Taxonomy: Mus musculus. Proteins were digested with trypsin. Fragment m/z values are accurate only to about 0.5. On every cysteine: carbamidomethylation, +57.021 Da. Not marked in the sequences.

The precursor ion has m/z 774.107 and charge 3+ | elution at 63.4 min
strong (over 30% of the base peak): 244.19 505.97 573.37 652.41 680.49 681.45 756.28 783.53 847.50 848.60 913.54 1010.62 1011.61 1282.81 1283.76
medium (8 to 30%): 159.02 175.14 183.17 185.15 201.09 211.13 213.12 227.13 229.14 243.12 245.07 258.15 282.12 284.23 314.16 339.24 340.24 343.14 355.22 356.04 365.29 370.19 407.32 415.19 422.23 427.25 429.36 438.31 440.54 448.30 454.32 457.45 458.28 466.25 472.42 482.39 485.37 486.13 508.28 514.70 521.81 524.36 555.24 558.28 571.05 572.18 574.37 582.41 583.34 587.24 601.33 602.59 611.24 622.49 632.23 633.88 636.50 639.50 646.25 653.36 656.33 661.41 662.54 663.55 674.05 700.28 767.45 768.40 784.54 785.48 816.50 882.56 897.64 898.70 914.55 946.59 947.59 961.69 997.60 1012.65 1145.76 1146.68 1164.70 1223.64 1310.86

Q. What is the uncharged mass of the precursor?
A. That works out to 2319.299 Da: (m/z − 1.00728) × 3.

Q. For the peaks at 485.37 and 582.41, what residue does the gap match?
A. The residue mass of proline (P) is 97.05, which matches the gap of 97.04.

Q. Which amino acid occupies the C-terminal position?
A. Lysine (K)

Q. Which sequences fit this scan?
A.
#1 RVLLPTPPSTTFPPSFPLQPK, probability 0.99

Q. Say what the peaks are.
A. b3++ 185.15, y2-NH3 227.13, y2 244.19, y3-NH3 355.22, y6++ 365.29, y8++ 457.45, b4 482.39, y4 485.37, y9++ 505.97, b11-H2O++ 573.37, y5 582.41, b6 or y12++ 680.49, y7 816.50, y8 913.54, y8 isotope 914.55, b9 961.69, y9 1010.62, y9 isotope 1011.61, b12 1310.86